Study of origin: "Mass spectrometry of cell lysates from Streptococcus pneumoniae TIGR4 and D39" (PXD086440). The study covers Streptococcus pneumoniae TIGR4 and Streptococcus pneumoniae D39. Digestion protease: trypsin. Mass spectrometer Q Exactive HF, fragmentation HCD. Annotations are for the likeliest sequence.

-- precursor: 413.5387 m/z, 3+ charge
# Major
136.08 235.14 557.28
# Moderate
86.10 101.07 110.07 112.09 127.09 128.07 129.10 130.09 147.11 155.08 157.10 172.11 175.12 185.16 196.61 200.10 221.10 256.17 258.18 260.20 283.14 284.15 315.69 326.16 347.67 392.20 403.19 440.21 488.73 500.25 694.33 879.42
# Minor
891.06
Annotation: 175.12 (y1 +R), 500.25 (y4 +PNN), 557.28 (y5 +G), 694.33 (y6 +H), 347.67 (y6 2+), 879.42 (y8 +GQ), 440.21 (y8 2+), 488.73 (y9 2+ +P), 326.16 (y9 3+), 403.19 (y7-NH3 2+), 235.14 (a2), 127.09 (int PG-CO), 155.08 (int PG), 283.14 (int PGQ), 101.07 (imm(Q)), 110.07 (imm(H)), 112.09 (imm(R-NH3)), 136.08 (imm(Y))
Rank 1: YVPGQHGPNNR, probability 99%
Modifications: none; Chemical formula: C53H79N19O16; Share of listed intensity explained: 68%; Bonds covered: 6 of 10; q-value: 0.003; Source protein: Small ribosomal subunit protein uS4 (rpsD, Q04MZ3); Residues: 31-41; Observed mass: 1237.594 Da; Stretches of unproven order: Y1-V2, G4-Q5, P8-N10